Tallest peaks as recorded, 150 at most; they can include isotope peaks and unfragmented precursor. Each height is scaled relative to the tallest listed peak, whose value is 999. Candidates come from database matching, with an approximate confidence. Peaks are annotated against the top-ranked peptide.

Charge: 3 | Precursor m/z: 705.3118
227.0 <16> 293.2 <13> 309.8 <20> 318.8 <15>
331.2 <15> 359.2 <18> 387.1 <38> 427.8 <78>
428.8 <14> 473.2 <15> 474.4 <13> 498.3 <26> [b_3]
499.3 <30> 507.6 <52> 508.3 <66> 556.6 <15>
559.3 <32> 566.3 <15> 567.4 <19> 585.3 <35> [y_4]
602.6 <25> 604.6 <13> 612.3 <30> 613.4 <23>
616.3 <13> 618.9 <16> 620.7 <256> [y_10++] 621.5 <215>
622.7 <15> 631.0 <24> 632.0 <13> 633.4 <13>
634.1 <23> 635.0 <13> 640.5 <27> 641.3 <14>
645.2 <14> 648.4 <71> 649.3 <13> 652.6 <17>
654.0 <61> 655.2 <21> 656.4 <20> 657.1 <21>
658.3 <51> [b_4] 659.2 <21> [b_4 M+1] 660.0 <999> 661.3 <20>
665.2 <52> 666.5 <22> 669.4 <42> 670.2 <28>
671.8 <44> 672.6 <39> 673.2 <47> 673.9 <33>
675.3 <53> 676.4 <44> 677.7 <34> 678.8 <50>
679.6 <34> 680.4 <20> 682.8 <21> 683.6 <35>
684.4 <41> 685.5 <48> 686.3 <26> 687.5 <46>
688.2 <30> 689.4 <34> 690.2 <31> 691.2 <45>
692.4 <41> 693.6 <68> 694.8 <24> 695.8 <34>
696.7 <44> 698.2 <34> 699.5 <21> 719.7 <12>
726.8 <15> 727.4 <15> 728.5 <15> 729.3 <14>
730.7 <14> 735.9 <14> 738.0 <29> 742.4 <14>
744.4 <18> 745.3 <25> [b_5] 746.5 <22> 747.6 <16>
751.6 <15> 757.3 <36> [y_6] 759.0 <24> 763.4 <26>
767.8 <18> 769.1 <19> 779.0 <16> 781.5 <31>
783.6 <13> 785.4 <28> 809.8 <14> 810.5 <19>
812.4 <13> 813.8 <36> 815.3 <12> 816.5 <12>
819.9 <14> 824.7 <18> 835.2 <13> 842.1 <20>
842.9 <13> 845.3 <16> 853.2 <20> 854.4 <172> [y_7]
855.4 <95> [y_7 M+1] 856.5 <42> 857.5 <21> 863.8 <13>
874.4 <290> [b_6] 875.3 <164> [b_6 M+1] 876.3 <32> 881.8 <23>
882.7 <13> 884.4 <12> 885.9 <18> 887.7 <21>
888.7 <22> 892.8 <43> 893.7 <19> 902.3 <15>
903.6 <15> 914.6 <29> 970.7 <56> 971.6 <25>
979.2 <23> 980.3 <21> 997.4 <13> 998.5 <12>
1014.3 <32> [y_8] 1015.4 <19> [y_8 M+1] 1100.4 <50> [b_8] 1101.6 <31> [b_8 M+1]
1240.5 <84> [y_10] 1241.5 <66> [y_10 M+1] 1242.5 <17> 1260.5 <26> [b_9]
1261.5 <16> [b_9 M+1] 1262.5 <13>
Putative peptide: (tmt)-GPNC(cam)SEPEC(cam)PGN(deam)C(cam)HLR [90%]
Mods: a TMT 6/10/11-plex tag on the N-terminus, carbamidomethylation on C4, carbamidomethylation on C9, deamidation on N12 and carbamidomethylation on C13
Molecular formula: C81[13C]4H133N26[15N]O30S3
Monoisotopic mass: 2112.8978 Da
Explained intensity: 25%
Bonds covered: 8 of 15
Measured neutral mass: 2112.914 Da
Stretches of unproven order: G1-N3, P7-E8, G11-N12, C13-R16

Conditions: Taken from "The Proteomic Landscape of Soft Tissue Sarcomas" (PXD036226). Biological source: Homo sapiens. FFPE deparaffinisation, heat lysis, FASP trypsin digestion, TMT 11-plex labelling with pooled reference (131C), high-pH reversed-phase fractionation into 10 fractions, nanoLC on C18 50 cm, Orbitrap Fusion Lumos SPS-MS3. Experimental condition: material: formalin-fixed paraffin-embedded tumour tissue; clinical group: soft tissue sarcoma; mixed: 10 sarcoma patient samples plus pooled reference; fraction: high-pH fraction 04. Cleaved with trypsin. MS instrument: Orbitrap Fusion Lumos | fragmentation: CID. Low-resolution MS/MS; allow 0.5 m/z on fragment masses.